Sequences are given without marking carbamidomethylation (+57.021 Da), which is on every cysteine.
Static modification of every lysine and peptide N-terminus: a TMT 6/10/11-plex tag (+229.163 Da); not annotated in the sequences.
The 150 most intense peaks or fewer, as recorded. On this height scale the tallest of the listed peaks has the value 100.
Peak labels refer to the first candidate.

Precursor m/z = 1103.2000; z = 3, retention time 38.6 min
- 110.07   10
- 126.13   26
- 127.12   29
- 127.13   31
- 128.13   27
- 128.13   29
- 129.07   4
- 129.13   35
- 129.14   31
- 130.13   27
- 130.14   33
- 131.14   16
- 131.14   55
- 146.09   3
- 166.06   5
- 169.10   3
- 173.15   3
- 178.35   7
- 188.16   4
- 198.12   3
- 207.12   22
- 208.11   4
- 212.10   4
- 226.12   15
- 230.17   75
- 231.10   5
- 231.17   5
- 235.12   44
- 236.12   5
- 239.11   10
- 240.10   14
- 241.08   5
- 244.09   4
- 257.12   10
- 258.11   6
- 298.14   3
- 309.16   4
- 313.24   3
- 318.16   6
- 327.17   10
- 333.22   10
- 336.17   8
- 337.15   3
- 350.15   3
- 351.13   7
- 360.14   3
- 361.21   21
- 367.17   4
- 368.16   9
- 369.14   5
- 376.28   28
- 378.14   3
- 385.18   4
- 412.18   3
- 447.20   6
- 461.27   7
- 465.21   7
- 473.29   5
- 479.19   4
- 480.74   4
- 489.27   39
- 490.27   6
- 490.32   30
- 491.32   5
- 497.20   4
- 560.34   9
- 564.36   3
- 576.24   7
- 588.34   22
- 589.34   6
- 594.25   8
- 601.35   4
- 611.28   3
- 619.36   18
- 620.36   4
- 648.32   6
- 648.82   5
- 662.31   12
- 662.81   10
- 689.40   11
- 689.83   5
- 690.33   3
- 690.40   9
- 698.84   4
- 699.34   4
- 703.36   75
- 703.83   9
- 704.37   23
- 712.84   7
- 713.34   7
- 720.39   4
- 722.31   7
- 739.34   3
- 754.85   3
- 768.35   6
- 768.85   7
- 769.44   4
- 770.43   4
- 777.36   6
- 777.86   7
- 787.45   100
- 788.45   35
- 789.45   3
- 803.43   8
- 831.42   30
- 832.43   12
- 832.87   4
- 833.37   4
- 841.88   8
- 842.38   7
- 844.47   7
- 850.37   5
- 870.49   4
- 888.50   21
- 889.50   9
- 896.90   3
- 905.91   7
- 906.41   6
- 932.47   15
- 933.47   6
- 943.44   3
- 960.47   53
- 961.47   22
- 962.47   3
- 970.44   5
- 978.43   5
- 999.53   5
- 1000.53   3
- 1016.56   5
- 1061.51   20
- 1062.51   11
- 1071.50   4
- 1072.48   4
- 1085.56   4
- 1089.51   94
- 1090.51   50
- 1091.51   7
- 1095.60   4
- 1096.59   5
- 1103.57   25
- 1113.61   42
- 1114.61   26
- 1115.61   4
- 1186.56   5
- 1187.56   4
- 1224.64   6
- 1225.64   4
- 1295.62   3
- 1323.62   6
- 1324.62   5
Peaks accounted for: 110.07 -> imm H; 126.13 -> reporter; 127.12 -> reporter; 127.13 -> reporter; 128.13 -> reporter; 128.13 -> reporter; 129.13 -> reporter; 129.14 -> reporter; 130.13 -> reporter; 130.14 -> reporter; 131.14 -> reporter; 131.14 -> reporter; 169.10 -> PA internal; 198.12 -> QP-CO internal; 207.12 -> PH-CO internal; 226.12 -> QP internal; 230.17 -> whole tag; 231.10 -> TE internal; 231.17 -> whole tag isotope; 235.12 -> PH internal; 236.12 -> PH internal isotope; 239.11 -> HT internal; 240.10 -> QE-H2O internal; 244.09 -> DQ internal; 257.12 -> QQ internal; 258.11 -> QE internal; 298.14 -> PAE internal; 309.16 -> PQT-H2O internal; 318.16 -> PHT-H2O internal; 327.17 -> PQT internal; 333.22 -> a1; 336.17 -> PHT internal; 350.15 -> HTE-H2O internal; 360.14 -> TEE internal; 361.21 -> b1; 368.16 -> HTE internal; 376.28 -> y1; 385.18 -> QQQ internal; 412.18 -> PAEN internal; 461.27 -> a2; 465.21 -> EPHT internal; 473.29 -> y2-NH3; 489.27 -> b2; 490.27 -> b2 isotope; 490.32 -> y2; 491.32 -> y2 isotope; 497.20 -> HTEE internal; 560.34 -> a3; 588.34 -> b3; 589.34 -> b3 isotope; 594.25 -> PHTEE internal; 601.35 -> y3-H2O; 619.36 -> y3; 620.36 -> y3 isotope; 662.31 -> b9++; 662.81 -> b9++ isotope; 703.36 -> b4; 703.83 -> b10-H2O++; 704.37 -> b4 isotope; 712.84 -> b10++; 713.34 -> b10++ isotope; 722.31 -> PHTEEQ internal; 768.35 -> b11-H2O++; 768.85 -> b11-H2O++ isotope; 769.44 -> y5-H2O; 770.43 -> y5-NH3; 777.36 -> b11++; 777.86 -> b11++ isotope; 787.45 -> y5; 788.45 -> y5 isotope; 789.45 -> y5 2nd isotope; 803.43 -> a5; 831.42 -> b5; 832.43 -> b5 isotope; 832.87 -> b12-H2O++; 833.37 -> b12-NH3++; 841.88 -> b12++; 842.38 -> b12++ isotope; 870.49 -> y6-H2O; 888.50 -> y6; 889.50 -> y6 isotope; 896.90 -> b13-H2O++; 905.91 -> b13++; 906.41 -> b13++ isotope; 932.47 -> a6; 933.47 -> a6 isotope; 943.44 -> b6-NH3; 960.47 -> b6; 961.47 -> b6 isotope; 962.47 -> b6 2nd isotope; 999.53 -> y7-NH3; 1000.53 -> y7-NH3 isotope; 1016.56 -> y7; 1061.51 -> y16++; 1071.50 -> b7-H2O; 1072.48 -> b7-NH3; 1089.51 -> b7; 1090.51 -> b7 isotope; 1091.51 -> b7 2nd isotope; 1095.60 -> y8-H2O; 1096.59 -> y8-NH3; 1113.61 -> y8; 1114.61 -> y8 isotope; 1115.61 -> y8 2nd isotope; 1186.56 -> b8; 1187.56 -> b8 isotope; 1224.64 -> y9-NH3; 1225.64 -> y9-NH3 isotope; 1295.62 -> a9; 1323.62 -> b9; 1324.62 -> b9 isotope
Putative peptide: MQVDQEEPHTEEQQQQPQTPAENK
Conf.: 99%
Other candidates: -
Monoisotopic mass: 3306.5828 Da; Precursor mass error: -1.4 ppm; Share of listed intensity explained: 89%; Bond coverage: 20 of 23; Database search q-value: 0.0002; Protein: Heat shock 70 kDa protein 4 (Hspa4, Q61316); Taxon: Mus musculus; Precursor neutral mass: 3306.578 Da

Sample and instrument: Organisms in this study: Homo sapiens and Mus musculus. Cryo-pulverized tumors lysed in 8M urea, LysC/trypsin digested, TMT11 labelled, high-pH RP fractionated (96 to 25 fractions); Fe-NTA phosphopeptide enrichment; Easy-nLC 1200 with Orbitrap Fusion Lumos, HCD. Recorded for this sample: material: patient-derived xenograft tumor; clinical group: ER-positive breast cancer; fraction: 05. The sample was digested using trypsin. Ion dissociation was performed by HCD.